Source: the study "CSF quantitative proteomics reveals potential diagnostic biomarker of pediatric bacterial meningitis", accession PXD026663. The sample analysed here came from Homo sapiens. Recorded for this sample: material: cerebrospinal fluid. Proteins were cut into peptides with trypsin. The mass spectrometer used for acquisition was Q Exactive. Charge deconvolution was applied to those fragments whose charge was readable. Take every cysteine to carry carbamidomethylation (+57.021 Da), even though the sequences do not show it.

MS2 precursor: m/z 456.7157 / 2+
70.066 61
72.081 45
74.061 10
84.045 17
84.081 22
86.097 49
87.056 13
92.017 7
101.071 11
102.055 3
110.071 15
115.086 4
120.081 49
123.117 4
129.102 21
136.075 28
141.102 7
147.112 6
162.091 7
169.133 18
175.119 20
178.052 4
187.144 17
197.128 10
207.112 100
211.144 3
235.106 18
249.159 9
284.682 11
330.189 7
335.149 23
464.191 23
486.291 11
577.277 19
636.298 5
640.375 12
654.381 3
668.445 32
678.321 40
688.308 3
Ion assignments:
- 175.119: y1 +R
- 335.149: y2 +C
- 464.191: y3 +E
- 577.277: y4 +I
- 678.321: y5 +T
- 235.106: b2 +SF
- 207.112: a2
- 74.061: imm(T)
- 84.045: imm(E-H2O)
- 86.097: imm(L/I)
- 102.055: imm(E)
- 120.081: imm(F)
Suggested sequence: SFTIECR (confidence 99%)
Theoretical neutral mass: 911.4171 Da
Intensity explained: 48%
Cleavages seen: 5 of 6
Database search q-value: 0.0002
From protein: Intercellular adhesion molecule 2 (ICAM2, P13598)
Species: Homo sapiens
Precursor neutral mass: 911.417 Da
Order taken from the database: S1-F2